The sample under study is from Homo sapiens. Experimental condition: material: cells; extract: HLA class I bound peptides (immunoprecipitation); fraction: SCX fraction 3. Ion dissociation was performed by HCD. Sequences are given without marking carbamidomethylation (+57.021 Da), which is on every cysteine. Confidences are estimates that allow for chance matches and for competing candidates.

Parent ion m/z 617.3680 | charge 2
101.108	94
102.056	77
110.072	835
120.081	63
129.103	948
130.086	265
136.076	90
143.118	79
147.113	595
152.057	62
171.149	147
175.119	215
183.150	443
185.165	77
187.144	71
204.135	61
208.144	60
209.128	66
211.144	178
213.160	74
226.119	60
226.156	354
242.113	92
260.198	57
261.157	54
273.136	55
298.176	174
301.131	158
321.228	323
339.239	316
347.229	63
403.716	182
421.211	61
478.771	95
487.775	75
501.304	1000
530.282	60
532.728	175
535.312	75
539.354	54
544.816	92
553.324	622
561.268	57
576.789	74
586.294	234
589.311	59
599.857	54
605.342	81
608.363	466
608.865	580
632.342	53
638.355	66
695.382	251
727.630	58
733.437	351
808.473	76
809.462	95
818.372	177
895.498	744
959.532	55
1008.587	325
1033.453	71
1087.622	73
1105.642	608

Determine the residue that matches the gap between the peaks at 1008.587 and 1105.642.
It works out to 97.055, which fits proline (P) (residue mass 97.053).

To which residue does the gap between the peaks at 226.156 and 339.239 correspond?
Here the gap is 113.083, a match for leucine or isoleucine (L/I) with its residue mass of 113.084.

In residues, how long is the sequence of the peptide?
Length: 12 residues.

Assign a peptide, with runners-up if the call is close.
KPISLGHPGSLK, probability 99%

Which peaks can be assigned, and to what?
y5 501.304 | y1-H2O 129.103 | immonium H 110.072 | y9 895.498 | y11^2 553.324 | y11 1105.642 | y1 147.113 | prec-H2O^2 13C 608.865 | prec-H2O^2 608.363 | internal-PI-CO 183.150 | b2 226.156 | b7 733.437 | y10 1008.587 | b3-H2O 321.228 | b3 339.239 | y1-NH3 130.086 | y7 695.382 | internal-PI 211.144 | internal-PIS 298.176 | b10-H2O^2 478.771 | a1 101.108 | y11-NH3^2 544.816 | internal-PGS 242.113 | internal-PISLGH 605.342 | y8 808.473 | b11-H2O^2 535.312 | b10^2 487.775 | b11 1087.622 | b2-NH3 209.128 | y3 347.229 | b2-H2O 208.144 | y2 260.198 | b5 539.354

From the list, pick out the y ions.
y1, y2, y3, y5, y7, y8, y9, y10 and y11.